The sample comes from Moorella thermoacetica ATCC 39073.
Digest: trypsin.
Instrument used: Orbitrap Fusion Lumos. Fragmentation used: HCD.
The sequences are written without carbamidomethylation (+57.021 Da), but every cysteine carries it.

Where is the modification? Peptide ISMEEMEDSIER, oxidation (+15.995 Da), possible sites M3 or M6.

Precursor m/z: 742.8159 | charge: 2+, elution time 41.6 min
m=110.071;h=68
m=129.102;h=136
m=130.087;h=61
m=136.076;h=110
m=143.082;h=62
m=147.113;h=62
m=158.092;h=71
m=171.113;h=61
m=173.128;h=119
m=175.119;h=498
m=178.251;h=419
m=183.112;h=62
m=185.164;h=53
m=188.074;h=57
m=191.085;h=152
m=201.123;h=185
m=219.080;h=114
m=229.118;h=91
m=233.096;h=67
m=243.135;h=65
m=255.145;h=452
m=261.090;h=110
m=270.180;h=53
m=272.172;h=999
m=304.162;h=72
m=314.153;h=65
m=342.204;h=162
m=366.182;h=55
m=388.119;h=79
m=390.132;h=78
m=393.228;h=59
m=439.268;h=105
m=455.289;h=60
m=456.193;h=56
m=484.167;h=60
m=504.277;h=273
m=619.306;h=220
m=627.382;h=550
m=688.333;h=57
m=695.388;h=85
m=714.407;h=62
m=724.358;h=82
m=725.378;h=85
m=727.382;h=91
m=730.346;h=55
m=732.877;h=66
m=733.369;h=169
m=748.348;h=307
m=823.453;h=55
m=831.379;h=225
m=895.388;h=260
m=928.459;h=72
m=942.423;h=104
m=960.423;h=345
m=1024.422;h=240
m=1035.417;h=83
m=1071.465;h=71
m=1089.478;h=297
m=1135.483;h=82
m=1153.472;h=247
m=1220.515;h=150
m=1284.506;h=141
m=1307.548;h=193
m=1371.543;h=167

M6 accounts for y7 at 895.388, y8 at 1024.422 and y9 at 1153.472, which M3 cannot do. The site of modification is M6; the peptide is ISMEEM[Oxidation]EDSIER.

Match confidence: 0.99
Interpreted peaks:
158.092	y1-17
173.128	a2
175.119	y1
183.112	b2-18
201.123	b2
304.162	y2
314.153	b3-18
390.132	int. MEE
504.277	y4
619.306	y5
730.346	y6-18
748.348	y6
895.388	y7
960.423	y8-64
1024.422	y8
1089.478	y9-64
1153.472	y9
1220.515	y10-64
1284.506	y10
1307.548	y11-64
1371.543	y11